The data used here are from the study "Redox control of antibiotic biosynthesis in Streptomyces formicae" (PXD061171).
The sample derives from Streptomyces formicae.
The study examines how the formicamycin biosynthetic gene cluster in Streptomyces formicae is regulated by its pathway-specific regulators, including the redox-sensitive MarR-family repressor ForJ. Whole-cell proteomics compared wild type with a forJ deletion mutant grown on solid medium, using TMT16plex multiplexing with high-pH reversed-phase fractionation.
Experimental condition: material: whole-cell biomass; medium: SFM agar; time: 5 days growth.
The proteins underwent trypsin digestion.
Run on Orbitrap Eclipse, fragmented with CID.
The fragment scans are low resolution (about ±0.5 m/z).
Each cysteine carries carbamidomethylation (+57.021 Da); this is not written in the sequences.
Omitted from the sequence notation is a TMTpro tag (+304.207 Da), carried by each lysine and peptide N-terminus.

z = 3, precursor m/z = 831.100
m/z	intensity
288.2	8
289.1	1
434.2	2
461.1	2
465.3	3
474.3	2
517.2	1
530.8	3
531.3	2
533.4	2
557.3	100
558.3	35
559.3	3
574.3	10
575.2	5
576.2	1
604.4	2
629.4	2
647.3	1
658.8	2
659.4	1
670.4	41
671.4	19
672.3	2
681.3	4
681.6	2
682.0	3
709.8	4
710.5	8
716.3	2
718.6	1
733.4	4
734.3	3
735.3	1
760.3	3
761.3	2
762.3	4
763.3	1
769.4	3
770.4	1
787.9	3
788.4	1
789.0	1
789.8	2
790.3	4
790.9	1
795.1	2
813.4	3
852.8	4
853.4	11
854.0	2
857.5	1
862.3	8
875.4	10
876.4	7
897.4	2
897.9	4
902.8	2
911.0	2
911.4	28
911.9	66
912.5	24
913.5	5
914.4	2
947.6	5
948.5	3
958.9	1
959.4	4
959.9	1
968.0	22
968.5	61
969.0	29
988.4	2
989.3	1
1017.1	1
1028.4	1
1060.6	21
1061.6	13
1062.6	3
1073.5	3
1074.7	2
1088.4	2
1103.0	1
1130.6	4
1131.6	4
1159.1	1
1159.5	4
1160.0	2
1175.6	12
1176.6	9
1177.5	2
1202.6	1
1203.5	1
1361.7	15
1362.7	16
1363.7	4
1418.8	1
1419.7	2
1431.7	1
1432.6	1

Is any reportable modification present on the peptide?
None.

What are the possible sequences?
EVAETLIDWGCSGVLPGDIR (near certain, 99%)

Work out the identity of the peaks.
* 288.2 = y2
* 533.4 = b2
* 557.3 = y5
* 558.3 = y5 13C
* 670.4 = y6
* 671.4 = y6 13C
* 709.8 = b10^2
* 733.4 = b4
* 769.4 = y7
* 770.4 = y7 13C
* 853.4 = b13-H2O^2 or b13-NH3^2
* 911.9 = b14^2
* 947.6 = b6
* 948.5 = b6 13C
* 968.5 = b15^2
* 1060.6 = b7
* 1061.6 = b7 13C
* 1073.5 = y10
* 1130.6 = y11
* 1175.6 = b8
* 1176.6 = b8 13C
* 1361.7 = b9
* 1362.7 = b9 13C
* 1418.8 = b10

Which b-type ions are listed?
b2, b4, b6, b7, b8, b9, b10, b14 and b15.

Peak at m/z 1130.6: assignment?
The ion y11 accounts for m/z 1130.6: the last 11 residues (GCSGVLPGDIR), charge 1+.

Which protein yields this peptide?
ANTAR domain-containing protein (KY5_0132c, A0A291Q0F2), residues 78 to 97.